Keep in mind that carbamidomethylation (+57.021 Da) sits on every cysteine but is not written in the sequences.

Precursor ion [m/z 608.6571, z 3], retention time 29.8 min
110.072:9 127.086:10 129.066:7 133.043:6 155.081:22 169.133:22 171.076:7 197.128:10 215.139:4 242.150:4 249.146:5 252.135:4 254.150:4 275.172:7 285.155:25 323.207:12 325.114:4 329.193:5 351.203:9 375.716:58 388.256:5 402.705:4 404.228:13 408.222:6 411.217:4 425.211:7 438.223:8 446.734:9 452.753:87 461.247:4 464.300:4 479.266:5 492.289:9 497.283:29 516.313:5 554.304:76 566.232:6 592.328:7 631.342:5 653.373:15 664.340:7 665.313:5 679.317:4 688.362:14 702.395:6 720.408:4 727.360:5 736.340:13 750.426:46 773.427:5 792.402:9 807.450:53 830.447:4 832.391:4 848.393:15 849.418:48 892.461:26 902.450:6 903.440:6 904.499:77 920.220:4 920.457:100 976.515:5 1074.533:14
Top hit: LAGLHGDQGAPGPVGPAGPR (confident, 99%)
Modifications: none | Mass error: +3.1 ppm | Backbone bonds with an ion: 12 of 19 | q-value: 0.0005 | Source protein: Collagen alpha-2(I) chain (Col1a2, P02466) | Protein positions: 1040-1059 | Neutral mass: 1822.949 Da | Order not fixed by the main ion series: L1-G3, L4-H5, G6-D7, P16-A17, G18-R20
Peaks accounted for: b10 920.46, y10(2+) 452.75, y10 904.50, y6 554.30, y8(2+) 375.72, y9 807.45, b9 849.42, y8 750.43, y5 497.28, a10 892.46, int. PV-CO 169.13, int. PG 155.08, y7 653.37, b12 1074.53, y9(2+) 404.23, int. PG-CO 127.09, int. PV 197.13, b8 792.40, b5 492.29, int. PGPV 351.20, imm(H) 110.07, int. AG 129.07, b7 664.34, b9(2+) 425.21, int. PGPVG 408.22, b10-H2O 902.45, y3 329.19, y5(2+) 249.15, int. PGP 252.14, a5 464.30, b3 242.15, int. GPV 254.15, b9-NH3 832.39

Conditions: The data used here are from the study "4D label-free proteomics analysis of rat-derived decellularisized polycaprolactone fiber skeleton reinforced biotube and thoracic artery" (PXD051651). The sample under study is from Rattus norvegicus. Sample conditions: material: decellularized polycaprolactone fiber reinforced biotube. Proteins were subjected to digestion with trypsin. Peptides were fragmented with HCD and the spectra were recorded on Orbitrap Fusion.